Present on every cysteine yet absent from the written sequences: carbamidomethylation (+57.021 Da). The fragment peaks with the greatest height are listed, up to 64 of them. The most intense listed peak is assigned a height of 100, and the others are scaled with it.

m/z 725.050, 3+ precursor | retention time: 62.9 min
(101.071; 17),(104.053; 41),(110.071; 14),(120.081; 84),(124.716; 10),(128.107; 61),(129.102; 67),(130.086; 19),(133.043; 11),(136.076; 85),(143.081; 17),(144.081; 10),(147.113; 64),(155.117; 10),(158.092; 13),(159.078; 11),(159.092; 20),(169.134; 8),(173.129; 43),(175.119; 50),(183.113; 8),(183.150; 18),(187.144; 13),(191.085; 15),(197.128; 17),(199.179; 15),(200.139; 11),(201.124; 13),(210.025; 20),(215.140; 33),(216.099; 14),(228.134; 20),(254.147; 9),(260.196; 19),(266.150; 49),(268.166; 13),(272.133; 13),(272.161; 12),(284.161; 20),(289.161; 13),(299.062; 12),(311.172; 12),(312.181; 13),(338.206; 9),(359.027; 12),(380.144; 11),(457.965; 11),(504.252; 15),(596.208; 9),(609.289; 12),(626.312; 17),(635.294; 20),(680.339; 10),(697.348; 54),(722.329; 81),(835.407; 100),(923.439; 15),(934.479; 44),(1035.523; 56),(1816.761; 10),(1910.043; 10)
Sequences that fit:
#1 (ac)-LQNLDALTNLTVLSMQSNR [0.99]
Modified residues: acetylation on the N-terminus; Calculated monoisotopic mass: 2172.1209 Da; Matched intensity: 55%; Cleavages seen: 11 of 18; Protein match: Protein phosphatase 1 regulatory subunit 7 (PPP1R7, Q15435); Position in protein: 223-241; Taxon: Homo sapiens; Neutral mass: 2172.128 Da; Residues the ladder does not order: L1-Q2, N3-D5, L7-L10, Q16-S17
Labelled peaks:
(101.071; 17) "Q immonium",(104.053; 41) "M immonium",(110.071; 14) "?",(120.081; 84) "?",(124.716; 10) "?",(128.107; 61) "a1",(129.102; 67) "?",(130.086; 19) "?",(133.043; 11) "?",(136.076; 85) "?",(143.081; 17) "?",(144.081; 10) "?",(147.113; 64) "?",(155.117; 10) "?",(158.092; 13) "y1-NH3",(159.078; 11) "?",(159.092; 20) "?",(169.134; 8) "?",(173.129; 43) "int. TV-CO",(175.119; 50) "y1",(183.113; 8) "int. TV-H2O",(183.150; 18) "?",(187.144; 13) "int. LT-CO",(191.085; 15) "?",(197.128; 17) "int. LT-H2O",(199.179; 15) "?",(200.139; 11) "int. NL-CO",(201.124; 13) "int. TV",(210.025; 20) "?",(215.140; 33) "int. LT",(216.099; 14) "int. TN",(228.134; 20) "int. NL",(254.147; 9) "?",(260.196; 19) "?",(266.150; 49) "b2-H2O",(268.166; 13) "?",(272.133; 13) "y2-NH3",(272.161; 12) "?",(284.161; 20) "b2",(289.161; 13) "y2",(299.062; 12) "?",(311.172; 12) "?",(312.181; 13) "?",(338.206; 9) "?",(359.027; 12) "?",(380.144; 11) "?",(457.965; 11) "?",(504.252; 15) "y4",(596.208; 9) "?",(609.289; 12) "b5-NH3",(626.312; 17) "b5",(635.294; 20) "y5",(680.339; 10) "?",(697.348; 54) "b6",(722.329; 81) "y6",(835.407; 100) "y7",(923.439; 15) "?",(934.479; 44) "y8",(1035.523; 56) "y9",(1816.761; 10) "?",(1910.043; 10) "?"

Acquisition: Sample origin: Homo sapiens. Sample details: material: ejaculated spermatozoa. Enzyme: trypsin. Fragmentation was done with HCD.